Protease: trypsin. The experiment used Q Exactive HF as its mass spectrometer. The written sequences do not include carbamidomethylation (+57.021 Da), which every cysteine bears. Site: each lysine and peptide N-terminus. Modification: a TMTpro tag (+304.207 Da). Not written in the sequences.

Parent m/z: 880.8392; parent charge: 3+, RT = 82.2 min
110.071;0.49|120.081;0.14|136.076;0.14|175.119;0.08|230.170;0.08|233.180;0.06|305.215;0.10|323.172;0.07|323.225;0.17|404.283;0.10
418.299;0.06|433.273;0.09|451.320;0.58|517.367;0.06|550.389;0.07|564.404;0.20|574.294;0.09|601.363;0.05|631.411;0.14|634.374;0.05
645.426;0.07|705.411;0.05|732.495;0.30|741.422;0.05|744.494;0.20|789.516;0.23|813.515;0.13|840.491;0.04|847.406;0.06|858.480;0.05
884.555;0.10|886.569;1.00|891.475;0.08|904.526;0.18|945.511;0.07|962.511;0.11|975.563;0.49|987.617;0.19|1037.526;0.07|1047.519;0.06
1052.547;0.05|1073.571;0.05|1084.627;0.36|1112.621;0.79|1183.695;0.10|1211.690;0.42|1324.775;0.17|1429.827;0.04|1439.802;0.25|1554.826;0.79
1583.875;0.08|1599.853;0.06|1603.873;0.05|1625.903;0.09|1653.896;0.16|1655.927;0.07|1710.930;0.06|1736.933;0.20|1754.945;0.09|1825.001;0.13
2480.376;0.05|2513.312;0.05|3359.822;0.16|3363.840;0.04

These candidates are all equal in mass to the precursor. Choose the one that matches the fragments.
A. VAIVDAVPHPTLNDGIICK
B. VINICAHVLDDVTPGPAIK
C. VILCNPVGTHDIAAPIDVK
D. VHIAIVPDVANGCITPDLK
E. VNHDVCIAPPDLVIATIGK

Candidate B. Matched b and y ions stand at 2 for A, 21 for B, 5 for C, 3 for D and 2 for E.

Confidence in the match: very strong, 99%
Fragment ions: y1 +K = 451.320 | y2 +I = 564.404 | y4 +PA = 732.495 | y5 +G = 789.516 | y6 +P = 886.569 | y7 +T = 987.617 | y9++ +DV = 601.363 | y11 +LD = 1429.827 | b1 +V = 404.283 | b2 +I = 517.367 | b3 +N = 631.411 | b4 +I = 744.494 | b5 +C = 904.526 | b6 +A = 975.563 | b7 +H = 1112.621 | b8 +V = 1211.690 | b9 +L = 1324.775 | b10 +D = 1439.802 | b11 +D = 1554.826 | b12 +V = 1653.896 | b13 +T = 1754.945 | y9-H2O = 1183.695 | b13-H2O = 1736.933 | a7 = 1084.627 | a12 = 1625.903 | int. PGPA = 323.172 | imm(H) = 110.071 | cleaved tag = 305.215